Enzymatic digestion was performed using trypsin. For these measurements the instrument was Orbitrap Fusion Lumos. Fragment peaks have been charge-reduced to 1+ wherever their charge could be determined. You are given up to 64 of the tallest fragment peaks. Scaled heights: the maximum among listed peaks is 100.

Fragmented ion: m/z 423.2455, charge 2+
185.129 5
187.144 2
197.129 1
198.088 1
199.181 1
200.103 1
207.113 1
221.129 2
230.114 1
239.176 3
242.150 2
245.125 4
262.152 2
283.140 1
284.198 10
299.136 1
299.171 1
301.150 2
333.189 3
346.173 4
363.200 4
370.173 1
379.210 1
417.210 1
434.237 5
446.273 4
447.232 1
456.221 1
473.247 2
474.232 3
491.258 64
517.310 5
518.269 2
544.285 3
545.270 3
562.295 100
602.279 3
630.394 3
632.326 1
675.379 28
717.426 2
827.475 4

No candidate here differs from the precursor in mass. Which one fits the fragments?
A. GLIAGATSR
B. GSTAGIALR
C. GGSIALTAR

GLIAGATSR, candidate A. Ion types: b and y; matched: 7 for A, 0 for B and 0 for C.

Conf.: 99%
Identified fragments:
IA internal	185.129
AGA internal	200.103
GAT internal	230.114
IAG internal	242.150
y2-NH3	245.125
y2	262.152
b3	284.198
AGAT internal	301.150
y3-NH3	346.173
y3	363.200
y4-NH3	417.210
y4	434.237
y5-H2O	473.247
y5-NH3	474.232
y5	491.258
y6-H2O	544.285
y6-NH3	545.270
y6	562.295
y7	675.379